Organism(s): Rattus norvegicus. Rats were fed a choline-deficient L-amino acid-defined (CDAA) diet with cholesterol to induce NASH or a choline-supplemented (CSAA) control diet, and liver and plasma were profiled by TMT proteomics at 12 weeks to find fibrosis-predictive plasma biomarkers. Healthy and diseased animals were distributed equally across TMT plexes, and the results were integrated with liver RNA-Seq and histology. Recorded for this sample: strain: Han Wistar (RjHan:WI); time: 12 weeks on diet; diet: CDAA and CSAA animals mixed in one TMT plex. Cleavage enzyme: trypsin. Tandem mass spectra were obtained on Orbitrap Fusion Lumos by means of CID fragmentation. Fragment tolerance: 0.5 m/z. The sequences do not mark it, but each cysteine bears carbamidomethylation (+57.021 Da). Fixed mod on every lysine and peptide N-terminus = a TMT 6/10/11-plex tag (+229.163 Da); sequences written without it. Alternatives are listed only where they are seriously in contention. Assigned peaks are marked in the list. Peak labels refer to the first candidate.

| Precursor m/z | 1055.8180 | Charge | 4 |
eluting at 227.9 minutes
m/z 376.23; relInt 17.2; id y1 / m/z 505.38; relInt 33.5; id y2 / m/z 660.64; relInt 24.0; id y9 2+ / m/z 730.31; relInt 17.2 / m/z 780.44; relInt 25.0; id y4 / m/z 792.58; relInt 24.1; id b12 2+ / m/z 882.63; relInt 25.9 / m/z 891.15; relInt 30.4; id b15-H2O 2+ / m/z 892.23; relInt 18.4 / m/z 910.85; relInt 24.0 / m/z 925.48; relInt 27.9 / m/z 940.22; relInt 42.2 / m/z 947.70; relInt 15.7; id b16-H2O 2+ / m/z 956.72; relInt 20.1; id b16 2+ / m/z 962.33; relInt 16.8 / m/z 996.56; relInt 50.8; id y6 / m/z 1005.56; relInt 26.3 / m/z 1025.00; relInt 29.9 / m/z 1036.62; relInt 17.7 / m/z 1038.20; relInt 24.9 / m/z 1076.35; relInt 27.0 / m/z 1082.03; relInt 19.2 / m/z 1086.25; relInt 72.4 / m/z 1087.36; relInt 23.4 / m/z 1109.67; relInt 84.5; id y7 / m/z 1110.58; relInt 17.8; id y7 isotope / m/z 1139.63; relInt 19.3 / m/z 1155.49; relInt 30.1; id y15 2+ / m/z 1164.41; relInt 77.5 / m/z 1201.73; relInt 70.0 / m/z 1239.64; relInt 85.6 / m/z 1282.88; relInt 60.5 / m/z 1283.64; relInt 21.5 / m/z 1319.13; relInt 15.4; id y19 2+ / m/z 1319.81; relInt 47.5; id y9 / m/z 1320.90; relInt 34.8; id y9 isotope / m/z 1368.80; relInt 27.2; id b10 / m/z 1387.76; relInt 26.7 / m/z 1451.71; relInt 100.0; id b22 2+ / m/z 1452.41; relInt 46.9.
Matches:
1. LSQPEDQVEINTGSALFIDKEQPILSEFQEK	fairly high, 90%
Mods: only the fixed ones; Formula: C180[13C]12H306N41[15N]3O61; Mass error: -1.9 ppm; Share of listed intensity explained: 42%; Backbone bonds with an ion: 9 of 30; From protein: Serine protease inhibitor A3L (Serpina3l, P05544); Protein's organism: Rattus norvegicus